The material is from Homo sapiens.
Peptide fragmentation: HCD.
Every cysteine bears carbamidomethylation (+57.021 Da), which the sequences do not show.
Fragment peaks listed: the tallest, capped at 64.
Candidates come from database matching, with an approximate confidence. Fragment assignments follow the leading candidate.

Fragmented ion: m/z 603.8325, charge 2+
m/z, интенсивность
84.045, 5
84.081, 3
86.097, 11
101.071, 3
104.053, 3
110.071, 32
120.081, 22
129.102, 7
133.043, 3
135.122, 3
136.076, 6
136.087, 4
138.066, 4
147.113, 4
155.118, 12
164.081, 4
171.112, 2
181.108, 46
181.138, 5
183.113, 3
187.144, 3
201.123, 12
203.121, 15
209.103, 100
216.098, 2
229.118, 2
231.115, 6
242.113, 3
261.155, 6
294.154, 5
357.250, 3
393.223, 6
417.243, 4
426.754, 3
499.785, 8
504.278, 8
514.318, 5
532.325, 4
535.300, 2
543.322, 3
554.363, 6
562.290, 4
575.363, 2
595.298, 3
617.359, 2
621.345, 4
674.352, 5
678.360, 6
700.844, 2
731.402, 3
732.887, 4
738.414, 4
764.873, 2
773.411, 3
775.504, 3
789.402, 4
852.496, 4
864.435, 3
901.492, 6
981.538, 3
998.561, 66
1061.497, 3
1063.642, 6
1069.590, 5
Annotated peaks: 84.081 imm K-NH3; 86.097 imm L/I; 110.071 imm H; 129.102 y1-H2O; 147.113 y1; 171.112 internal GL; 181.108 a2; 183.113 internal LS-H2O; 201.123 internal LS; 209.103 b2; 261.155 y3; 417.243 y5; 499.785 y11 2+; 504.278 y6; 535.300 y12 2+; 617.359 y7; 731.402 y8; 981.538 y11-NH3; 998.561 y11; 1069.590 y12
Peptide matches:
* HAPGLNLSGVGGK | 99%
Modifications: none | Formula: C52H87N17O16 | Calculated mass: 1205.6517 Da | Precursor error: -1.0 ppm | Matched intensity: 61% | Protein's organism: Homo sapiens | Observed mass: 1205.650 Da | Residues the ladder does not order: P3-L5, G9-V10